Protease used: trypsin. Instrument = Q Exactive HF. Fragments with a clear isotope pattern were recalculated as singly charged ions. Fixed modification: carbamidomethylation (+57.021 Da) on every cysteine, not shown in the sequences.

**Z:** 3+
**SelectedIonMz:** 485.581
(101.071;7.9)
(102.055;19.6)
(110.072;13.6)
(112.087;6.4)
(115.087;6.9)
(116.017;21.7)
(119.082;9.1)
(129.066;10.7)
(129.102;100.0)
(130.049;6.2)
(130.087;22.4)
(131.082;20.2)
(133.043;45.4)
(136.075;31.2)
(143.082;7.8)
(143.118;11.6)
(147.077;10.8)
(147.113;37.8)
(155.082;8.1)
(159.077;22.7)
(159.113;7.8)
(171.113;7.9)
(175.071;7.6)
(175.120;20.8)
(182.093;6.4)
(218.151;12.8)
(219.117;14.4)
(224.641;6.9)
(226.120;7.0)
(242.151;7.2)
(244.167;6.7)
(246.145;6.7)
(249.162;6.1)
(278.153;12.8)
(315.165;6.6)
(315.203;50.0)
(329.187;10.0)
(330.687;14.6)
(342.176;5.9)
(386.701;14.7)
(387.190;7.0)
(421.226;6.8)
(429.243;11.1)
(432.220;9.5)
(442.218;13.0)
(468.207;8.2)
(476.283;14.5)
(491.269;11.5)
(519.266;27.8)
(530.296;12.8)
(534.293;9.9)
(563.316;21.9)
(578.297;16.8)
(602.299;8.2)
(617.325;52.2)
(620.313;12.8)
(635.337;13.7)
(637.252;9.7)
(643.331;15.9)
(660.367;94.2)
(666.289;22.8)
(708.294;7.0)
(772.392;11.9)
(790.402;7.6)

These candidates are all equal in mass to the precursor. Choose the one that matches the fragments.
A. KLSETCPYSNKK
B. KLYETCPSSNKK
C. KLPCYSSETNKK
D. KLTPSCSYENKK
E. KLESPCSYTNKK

Candidate B. Matched b and y ions stand at 2 for A, 7 for B, 1 for C, 1 for D and 1 for E.

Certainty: 99%
Assigned peaks: 147.113 = y1 | 476.283 = y4 | 563.316 = y5 | 660.367 = y6 | 330.687 = y6 2+ | 534.293 = b4 | 635.337 = b5 | 129.102 = y1-H2O | 130.087 = y1-NH3 | 617.325 = b5-H2O | 102.055 = immonium E | 133.043 = immonium C(cam) | 136.075 = immonium Y